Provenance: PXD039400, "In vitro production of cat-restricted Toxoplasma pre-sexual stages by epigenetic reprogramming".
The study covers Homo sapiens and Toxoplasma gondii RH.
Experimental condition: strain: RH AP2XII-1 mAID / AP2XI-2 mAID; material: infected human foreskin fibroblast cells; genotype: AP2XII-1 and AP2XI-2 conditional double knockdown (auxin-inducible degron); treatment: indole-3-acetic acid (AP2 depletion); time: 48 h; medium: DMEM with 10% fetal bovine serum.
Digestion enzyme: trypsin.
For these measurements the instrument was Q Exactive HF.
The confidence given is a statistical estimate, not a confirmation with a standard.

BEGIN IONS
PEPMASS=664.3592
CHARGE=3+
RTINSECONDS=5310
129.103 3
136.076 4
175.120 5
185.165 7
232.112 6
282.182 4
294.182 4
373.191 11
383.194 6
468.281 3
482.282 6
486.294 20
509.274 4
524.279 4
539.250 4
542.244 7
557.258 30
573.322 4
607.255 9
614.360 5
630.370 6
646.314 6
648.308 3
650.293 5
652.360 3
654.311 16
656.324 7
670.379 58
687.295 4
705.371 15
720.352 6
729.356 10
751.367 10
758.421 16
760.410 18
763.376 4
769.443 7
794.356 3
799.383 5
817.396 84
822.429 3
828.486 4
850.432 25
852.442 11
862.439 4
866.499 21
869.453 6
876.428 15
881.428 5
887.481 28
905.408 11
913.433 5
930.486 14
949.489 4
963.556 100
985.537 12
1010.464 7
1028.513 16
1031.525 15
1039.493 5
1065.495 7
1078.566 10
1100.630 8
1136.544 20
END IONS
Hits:
- LVC[+57.0215]VPSKEDPPVPSPLEK [99%]
Mods: carbamidomethylation on C3 | Chemical formula: C89H147N21O28S | Precursor error: +5.6 ppm | Bonds covered: 9 of 17 | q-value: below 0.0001 | Source protein: SAG-related sequence SRS15A (TGRH88_006860, A0A7J6KDL1) | Protein's organism: Toxoplasma gondii | Neutral mass: 1990.056 Da | Stretches of unproven order: L1-C3, P5-E8, P15-K18
Peak labels:
486.294 → y4
573.322 → y5
670.379 → y6
769.443 → y7
866.499 → y8
963.556 → y9
482.282 → y9++
1078.566 → y10
760.410 → y14++
373.191 → b3
1028.513 → b9
129.103 → y1-H2O
468.281 → y4-H2O
652.360 → y6-H2O
881.428 → y16-NH3++
930.486 → y17-H2O++
185.165 → a2
294.182 → PPV internal
557.258 → PSKED internal
654.311 → PSKEDP internal